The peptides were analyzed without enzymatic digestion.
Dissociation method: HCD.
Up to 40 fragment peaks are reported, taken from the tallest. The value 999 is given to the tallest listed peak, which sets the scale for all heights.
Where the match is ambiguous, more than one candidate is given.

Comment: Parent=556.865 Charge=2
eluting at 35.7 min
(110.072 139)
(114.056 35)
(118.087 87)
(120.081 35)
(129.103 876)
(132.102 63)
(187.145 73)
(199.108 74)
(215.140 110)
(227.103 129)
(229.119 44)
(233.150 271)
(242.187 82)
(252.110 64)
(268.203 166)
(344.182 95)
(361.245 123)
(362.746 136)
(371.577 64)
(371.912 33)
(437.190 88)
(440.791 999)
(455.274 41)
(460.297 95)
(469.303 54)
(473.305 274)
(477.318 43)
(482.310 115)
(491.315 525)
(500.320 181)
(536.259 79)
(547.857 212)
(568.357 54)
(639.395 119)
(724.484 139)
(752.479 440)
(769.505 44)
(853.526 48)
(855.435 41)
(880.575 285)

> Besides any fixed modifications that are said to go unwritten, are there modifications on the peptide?
Yep: acetylation on the N-terminus.

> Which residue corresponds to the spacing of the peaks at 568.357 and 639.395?
gap=71.038; residue=alanine (A); residue mass=71.037

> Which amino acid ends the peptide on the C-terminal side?
It is leucine or isoleucine (L/I).

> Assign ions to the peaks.
mz,ion
440.791,b8 2+
491.315,b9 2+
752.479,b7
880.575,b8
233.150,y2
547.857,precursor-H2O 2+
724.484,a7
361.245,y3
639.395,b6
482.310,b9-H2O 2+
215.140,y2-H2O
242.187,internal-KL
132.102,y1
568.357,b5
455.274,b4
114.056,b1

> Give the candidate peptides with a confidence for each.
* (ac)-AGRKLALKTI, very strong

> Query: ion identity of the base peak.
m/z 440.791 is due to b8 2+, that is, the first 8 residues (AGRKLALK), charge 2+.

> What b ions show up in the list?
b1, b4, b5, b6, b7, b8 and b9.